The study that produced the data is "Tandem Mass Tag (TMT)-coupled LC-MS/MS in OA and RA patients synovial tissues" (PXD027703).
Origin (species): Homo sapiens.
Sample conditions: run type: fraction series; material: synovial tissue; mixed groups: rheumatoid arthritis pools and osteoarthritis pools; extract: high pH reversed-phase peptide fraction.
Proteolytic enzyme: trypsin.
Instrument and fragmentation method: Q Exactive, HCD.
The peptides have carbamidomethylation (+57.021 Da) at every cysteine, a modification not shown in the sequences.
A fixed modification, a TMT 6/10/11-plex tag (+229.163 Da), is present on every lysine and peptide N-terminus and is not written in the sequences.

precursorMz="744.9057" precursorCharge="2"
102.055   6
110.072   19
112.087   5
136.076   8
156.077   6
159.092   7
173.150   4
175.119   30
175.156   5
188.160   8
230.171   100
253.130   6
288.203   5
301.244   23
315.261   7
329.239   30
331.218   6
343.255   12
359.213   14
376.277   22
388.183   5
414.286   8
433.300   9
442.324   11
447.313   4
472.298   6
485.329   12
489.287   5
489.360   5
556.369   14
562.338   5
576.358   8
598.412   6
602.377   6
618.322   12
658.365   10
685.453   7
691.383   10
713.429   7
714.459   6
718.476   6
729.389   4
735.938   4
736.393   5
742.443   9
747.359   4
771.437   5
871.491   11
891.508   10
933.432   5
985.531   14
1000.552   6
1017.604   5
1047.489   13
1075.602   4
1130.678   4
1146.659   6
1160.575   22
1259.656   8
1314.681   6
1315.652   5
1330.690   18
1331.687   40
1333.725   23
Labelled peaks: 102.06 (Imm-E), 112.09 (Imm-R-NH3), 159.09 (Imm-W), 175.12 (y1), 230.17 (cleaved tag), 301.24 (a1), 329.24 (b1), 388.18 (y3-NH3), 442.32 (b2), 556.37 (b3), 618.32 (y5), 736.39 (precursor-NH3^2), 742.44 (b4), 747.36 (y6), 871.49 (b5), 933.43 (y7), 985.53 (b6), 1047.49 (y8), 1160.58 (y9), 1314.68 (b9)
Peptide candidates:
  VINWENVTER [almost certain]
Chemical formula: C63[13C]4H106N17[15N]O20; Calculated monoisotopic mass: 1487.7935 Da; Error: +2.2 ppm; Explained intensity: 46%; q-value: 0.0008; Taxon: Homo sapiens; Measured neutral mass: 1487.797 Da; Specificity: one end was not made by the enzyme